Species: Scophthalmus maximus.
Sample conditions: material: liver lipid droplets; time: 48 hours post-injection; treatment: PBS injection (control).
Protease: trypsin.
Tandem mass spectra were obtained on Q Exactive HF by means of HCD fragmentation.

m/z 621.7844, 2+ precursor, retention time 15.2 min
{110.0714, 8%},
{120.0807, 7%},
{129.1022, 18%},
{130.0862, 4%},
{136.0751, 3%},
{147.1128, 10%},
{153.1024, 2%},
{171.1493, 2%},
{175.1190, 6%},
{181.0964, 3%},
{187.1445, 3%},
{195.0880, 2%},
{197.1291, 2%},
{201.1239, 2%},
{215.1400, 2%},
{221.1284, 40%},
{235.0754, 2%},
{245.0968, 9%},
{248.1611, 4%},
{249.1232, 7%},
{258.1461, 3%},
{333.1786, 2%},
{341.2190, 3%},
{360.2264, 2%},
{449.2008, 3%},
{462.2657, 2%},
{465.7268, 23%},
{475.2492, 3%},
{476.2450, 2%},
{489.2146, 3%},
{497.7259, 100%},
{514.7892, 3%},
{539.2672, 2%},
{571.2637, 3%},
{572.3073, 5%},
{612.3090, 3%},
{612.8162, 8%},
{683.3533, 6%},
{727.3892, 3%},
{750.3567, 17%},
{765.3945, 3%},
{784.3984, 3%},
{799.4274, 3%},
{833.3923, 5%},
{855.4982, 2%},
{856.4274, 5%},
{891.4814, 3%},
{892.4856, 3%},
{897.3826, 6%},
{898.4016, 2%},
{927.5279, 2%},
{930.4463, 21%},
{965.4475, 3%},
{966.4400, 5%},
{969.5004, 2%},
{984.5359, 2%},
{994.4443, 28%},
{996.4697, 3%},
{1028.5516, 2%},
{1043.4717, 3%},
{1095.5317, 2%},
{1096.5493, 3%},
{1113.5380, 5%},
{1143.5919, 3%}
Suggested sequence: TFPM[+15.9949]QC[+57.0215]SSLR
Chance of being right: 99%
Alternative assignments: none found
Modified residues: oxidation on M4 and carbamidomethylation on C6
Calculated mass: 1241.5533 Da
Neutral mass: 1241.554 Da
Peak labels: 120.0807 is immonium F; 175.1190 is y1; 201.1239 is SL internal; 221.1284 is a2; 245.0968 is PM[+15.9949] internal; 249.1232 is b2; 449.2008 is y7²⁺; 462.2657 is y4; 465.7268 is y8-CH4SO²⁺; 489.2146 is y8-NH3²⁺; 497.7259 is y8²⁺; 571.2637 is y9²⁺; 750.3567 is y6; 833.3923 is y7-CH4SO; 930.4463 is y8-CH4SO; 994.4443 is y8